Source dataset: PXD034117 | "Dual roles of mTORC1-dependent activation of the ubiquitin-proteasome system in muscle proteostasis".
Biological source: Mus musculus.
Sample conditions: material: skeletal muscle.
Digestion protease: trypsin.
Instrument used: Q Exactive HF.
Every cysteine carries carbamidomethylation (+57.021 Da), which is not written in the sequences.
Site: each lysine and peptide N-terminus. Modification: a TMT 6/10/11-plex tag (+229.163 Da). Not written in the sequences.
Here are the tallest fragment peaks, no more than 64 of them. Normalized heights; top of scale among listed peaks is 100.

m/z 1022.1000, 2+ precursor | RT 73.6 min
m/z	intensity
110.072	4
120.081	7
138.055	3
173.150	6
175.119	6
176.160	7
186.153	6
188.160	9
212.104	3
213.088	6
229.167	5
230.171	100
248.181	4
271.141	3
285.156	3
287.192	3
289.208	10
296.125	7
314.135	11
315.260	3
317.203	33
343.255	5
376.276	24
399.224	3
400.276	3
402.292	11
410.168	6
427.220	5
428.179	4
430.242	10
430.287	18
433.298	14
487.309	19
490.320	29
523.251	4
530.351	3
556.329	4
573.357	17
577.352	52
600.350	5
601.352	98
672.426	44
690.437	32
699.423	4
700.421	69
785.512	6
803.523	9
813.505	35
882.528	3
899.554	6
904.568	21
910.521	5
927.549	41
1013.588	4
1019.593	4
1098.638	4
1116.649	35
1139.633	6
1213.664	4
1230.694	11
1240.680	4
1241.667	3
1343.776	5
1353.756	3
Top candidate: SLGNVINPDTIISGGK [0.99]
Formula: C84[13C]8H157N21[15N]2O28; Calculated mass: 2042.1777 Da; Error: +3.8 ppm; Cleavages seen: 15 of 15; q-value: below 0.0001; Protein: Isoleucine--tRNA ligase, mitochondrial (Iars2, Q8BIJ6); Protein's organism: Mus musculus; Residues the ladder does not order: none
Interpreted peaks: 212.104 [int NP], 213.088 [int PD], 230.171 [whole tag], 271.141 [int GNV], 285.156 [int LGN], 289.208 [a1], 296.125 [int PDT-H2O], 314.135 [int PDT], 317.203 [b1], 376.276 [y1], 402.292 [a2], 427.220 [int PDTI], 428.179 [int NPDT], 430.287 [b2], 433.298 [y2], 487.309 [b3], 490.320 [y3], 573.357 [a4], 577.352 [y4], 601.352 [b4], 672.426 [y5-H2O], 690.437 [y5], 700.421 [b5], 785.512 [y6-H2O], 803.523 [y6], 813.505 [b6], 899.554 [a7], 904.568 [y7], 910.521 [b7-NH3], 927.549 [b7], 1013.588 [precursor-NH3(2+)], 1019.593 [y8], 1098.638 [y9-H2O], 1116.649 [y9], 1139.633 [b9], 1213.664 [y10-NH3], 1230.694 [y10], 1240.680 [b10], 1343.776 [y11], 1353.756 [b11]